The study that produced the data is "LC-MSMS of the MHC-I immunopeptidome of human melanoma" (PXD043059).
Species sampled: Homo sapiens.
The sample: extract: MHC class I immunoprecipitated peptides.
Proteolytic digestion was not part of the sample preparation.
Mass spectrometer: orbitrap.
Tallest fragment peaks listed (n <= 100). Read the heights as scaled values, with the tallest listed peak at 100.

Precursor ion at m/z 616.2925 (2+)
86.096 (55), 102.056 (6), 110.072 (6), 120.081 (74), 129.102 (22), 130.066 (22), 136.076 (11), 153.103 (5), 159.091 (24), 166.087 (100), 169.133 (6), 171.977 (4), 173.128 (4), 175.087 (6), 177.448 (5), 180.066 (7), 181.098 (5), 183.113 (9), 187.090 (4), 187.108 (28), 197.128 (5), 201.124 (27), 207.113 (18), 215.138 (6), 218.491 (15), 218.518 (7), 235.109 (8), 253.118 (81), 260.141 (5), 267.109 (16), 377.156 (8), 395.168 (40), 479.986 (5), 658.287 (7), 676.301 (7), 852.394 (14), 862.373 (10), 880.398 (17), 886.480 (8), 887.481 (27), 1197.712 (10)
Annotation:
| m/z | ion |
|---|---|
| 102.056 | a1 |
| 110.072 | imm(H) |
| 120.081 | imm(F) |
| 159.091 | imm(W) |
| 166.087 | y1 |
| 187.108 | int VS |
| 235.109 | y2-18 |
| 253.118 | y2 |
| 267.109 | b2 |
| 377.156 | b3-18 |
| 395.168 | b3 |
| 676.301 | b6-18 |
| 880.398 | b7 |
Suggested sequence: EHQPTTWVSF (99%)
Formula: C57H78N14O17
Monoisotopic mass: 1230.5669 Da
Precursor error: +2.8 ppm
Share of listed intensity explained: 56%
Bonds covered: 5 of 9
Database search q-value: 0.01
Taxon: Homo sapiens
Neutral mass: 1230.570 Da